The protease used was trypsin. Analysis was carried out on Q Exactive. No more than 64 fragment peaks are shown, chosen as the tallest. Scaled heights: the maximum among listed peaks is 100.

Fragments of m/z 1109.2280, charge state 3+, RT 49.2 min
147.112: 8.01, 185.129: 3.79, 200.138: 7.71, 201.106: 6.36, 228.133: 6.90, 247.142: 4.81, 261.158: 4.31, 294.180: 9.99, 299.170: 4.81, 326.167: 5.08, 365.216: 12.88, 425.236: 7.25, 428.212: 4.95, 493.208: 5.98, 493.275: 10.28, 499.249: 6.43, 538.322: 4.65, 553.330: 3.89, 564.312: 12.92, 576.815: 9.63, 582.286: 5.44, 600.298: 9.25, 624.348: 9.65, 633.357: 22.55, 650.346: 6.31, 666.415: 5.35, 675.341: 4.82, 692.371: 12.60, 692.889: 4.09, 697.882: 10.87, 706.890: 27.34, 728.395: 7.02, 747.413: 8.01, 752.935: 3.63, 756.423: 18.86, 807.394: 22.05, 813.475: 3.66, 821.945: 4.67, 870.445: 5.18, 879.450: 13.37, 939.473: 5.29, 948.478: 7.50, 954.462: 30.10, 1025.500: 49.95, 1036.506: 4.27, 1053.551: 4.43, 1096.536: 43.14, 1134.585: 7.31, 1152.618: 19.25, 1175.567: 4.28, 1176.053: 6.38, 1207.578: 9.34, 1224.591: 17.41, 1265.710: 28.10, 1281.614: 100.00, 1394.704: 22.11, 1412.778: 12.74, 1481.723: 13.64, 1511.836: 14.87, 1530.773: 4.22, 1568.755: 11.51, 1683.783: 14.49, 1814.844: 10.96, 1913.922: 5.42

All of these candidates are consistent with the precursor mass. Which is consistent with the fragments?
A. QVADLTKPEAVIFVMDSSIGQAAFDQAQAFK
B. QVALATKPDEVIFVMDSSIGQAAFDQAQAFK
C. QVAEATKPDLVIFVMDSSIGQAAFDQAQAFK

Final answer: C, QVAEATKPDLVIFVMDSSIGQAAFDQAQAFK.

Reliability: 0.90
Could also be: VQAEATKPDLVIFVMDSSIGQAAFDQAQAFK, 0.05
Fragment matches, taking the likeliest candidate:
ion	m/z
y1	147.112
y2	294.180
y3	365.216
y4	493.275
y4 2+	247.142
y5	564.312
y6	692.371
y7	807.394
y8	954.462
y9	1025.500
y10	1096.536
y11	1224.591
y12	1281.614
y13	1394.704
y14	1481.723
y15	1568.755
y16	1683.783
y17	1814.844
b2	228.133
b3	299.170
b4	428.212
b5	499.249
b6	600.298
b7	728.395
b10	1053.551
b11	1152.618
b11 2+	576.815
b12	1265.710
b12 2+	633.357
b13	1412.778
b13 2+	706.890
b14	1511.836
b14 2+	756.423
b15 2+	821.945
b16 2+	879.450
y6-NH3	675.341
y11-NH3	1207.578
b6-H2O	582.286
b12-H2O 2+	624.348
b13-H2O 2+	697.882
b14-H2O 2+	747.413
b16-H2O 2+	870.445
a2	200.138
internal-IF	261.158
internal-PDL	326.167
internal-PDLV	425.236
internal-FVMD	493.208
internal-PDLVI	538.322